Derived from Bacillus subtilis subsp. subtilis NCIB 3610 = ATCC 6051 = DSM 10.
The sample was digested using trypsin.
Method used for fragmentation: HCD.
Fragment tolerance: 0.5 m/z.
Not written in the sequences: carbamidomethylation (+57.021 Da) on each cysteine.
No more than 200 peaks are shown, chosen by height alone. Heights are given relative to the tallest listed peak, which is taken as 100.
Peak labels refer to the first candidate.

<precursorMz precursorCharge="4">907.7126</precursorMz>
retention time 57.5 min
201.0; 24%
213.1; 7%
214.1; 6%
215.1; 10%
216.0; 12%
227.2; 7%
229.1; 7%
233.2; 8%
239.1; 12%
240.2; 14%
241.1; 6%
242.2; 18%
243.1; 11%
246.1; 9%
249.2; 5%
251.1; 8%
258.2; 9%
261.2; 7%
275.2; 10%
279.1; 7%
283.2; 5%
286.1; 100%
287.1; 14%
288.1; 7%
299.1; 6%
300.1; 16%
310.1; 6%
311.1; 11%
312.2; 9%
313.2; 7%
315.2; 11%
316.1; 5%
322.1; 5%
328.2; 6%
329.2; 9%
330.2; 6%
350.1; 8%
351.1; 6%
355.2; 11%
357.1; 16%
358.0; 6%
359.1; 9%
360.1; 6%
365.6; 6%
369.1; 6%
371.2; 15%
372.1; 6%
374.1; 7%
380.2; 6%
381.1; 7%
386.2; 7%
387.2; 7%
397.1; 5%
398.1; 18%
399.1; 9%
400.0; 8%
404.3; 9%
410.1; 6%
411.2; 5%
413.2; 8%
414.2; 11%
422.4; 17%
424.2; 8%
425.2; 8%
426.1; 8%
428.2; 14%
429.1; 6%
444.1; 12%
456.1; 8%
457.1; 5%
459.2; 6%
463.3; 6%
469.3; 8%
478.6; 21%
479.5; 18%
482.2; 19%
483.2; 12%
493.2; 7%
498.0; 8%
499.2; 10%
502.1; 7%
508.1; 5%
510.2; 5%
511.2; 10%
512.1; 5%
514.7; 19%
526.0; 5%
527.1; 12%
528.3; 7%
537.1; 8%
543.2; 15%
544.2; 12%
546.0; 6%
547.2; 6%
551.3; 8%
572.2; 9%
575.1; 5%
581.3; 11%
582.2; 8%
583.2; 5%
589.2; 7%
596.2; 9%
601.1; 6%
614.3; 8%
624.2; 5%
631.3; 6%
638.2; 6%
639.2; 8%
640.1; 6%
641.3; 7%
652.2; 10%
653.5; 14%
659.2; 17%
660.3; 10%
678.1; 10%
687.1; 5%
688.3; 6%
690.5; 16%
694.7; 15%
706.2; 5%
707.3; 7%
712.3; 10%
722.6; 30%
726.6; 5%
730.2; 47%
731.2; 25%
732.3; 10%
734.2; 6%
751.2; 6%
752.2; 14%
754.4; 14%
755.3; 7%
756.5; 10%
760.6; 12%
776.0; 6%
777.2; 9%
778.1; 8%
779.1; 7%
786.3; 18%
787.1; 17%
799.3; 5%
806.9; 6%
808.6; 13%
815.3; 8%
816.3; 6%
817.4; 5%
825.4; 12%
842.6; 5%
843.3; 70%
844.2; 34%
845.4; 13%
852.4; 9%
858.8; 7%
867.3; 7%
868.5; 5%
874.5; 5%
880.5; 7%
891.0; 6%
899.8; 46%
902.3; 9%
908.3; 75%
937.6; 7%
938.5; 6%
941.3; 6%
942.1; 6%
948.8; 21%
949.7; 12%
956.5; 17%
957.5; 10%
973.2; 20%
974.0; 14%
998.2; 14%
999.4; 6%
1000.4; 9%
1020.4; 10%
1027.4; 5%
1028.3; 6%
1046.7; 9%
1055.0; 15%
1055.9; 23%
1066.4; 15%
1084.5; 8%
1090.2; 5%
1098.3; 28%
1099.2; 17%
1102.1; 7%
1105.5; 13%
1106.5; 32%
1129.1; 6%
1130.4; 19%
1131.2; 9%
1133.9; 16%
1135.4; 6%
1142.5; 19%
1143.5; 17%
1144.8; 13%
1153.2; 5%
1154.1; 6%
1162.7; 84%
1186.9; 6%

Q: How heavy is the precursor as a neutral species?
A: 3626.821 Da = 4 × (m/z − 1.00728).

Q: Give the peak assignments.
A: 275.2 (y2+ +KK), 404.3 (y3+ +E), 551.3 (y4+ +F), 652.2 (y5+ +T), 852.4 (y7+ +TV), 998.2 (y17++), 1055.0 (y18++ +N), 1105.5 (y19++ +T), 239.1 (b2+ +HT), 310.1 (b3+ +A), 381.1 (b4+ +A), 659.2 (b6+ +YD), 730.2 (b7+ +A), 843.3 (b8+ +L), 956.5 (b9+ +I), 1027.4 (b10+ +A), 1142.5 (b11+ +D), 731.2 (b7+ isotope), 844.2 (b8+ isotope), 957.5 (b9+ isotope)

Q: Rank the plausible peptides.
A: HTAAYDALIADYLTNVVGEKEPEQFTVTFEKK
Est. probability: 99%

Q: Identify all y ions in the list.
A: y2, y3, y4, y5, y7, y17, y18 and y19.